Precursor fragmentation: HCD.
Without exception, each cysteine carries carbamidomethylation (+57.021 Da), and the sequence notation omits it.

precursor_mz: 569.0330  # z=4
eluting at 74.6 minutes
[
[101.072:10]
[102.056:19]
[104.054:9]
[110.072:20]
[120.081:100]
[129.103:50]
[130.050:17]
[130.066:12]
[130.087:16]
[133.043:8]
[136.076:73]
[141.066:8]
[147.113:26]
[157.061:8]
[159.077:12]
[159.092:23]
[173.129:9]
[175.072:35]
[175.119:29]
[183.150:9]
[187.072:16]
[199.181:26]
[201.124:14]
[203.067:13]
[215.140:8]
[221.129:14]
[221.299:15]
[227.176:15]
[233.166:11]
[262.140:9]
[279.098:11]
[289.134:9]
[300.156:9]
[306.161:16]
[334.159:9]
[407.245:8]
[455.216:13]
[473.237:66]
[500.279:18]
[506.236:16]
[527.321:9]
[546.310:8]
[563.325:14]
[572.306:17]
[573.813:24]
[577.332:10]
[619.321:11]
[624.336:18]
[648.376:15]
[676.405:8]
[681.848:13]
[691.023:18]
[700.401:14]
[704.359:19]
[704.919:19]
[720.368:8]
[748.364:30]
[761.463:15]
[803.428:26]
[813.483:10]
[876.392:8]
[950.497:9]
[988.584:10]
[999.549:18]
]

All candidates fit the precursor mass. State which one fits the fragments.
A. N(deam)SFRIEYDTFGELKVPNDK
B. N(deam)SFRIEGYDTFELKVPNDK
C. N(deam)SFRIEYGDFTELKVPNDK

Final answer: A, N(deam)SFRIEYDTFGELKVPNDK.

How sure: 99%
Assignments: immonium E (102.056); immonium F (120.081); y1-H2O (129.103); y1-NH3 (130.087); immonium Y (136.076); y1 (147.113); int GE-CO (159.077); a2 (175.072); int GE (187.072); b2 (203.067); y2 (262.140); int YD (279.098); int GEL (300.156); y7++ (407.245); y4 (473.237); y9++ (500.279); b4 (506.236); y5 (572.306); y10++ (573.813); b5 (619.321); y11++ (624.336); y12++ (681.848); y17+++ (691.023); y6 (700.401); a6 (720.368); b6 (748.364); y7 (813.483); y9 (999.549)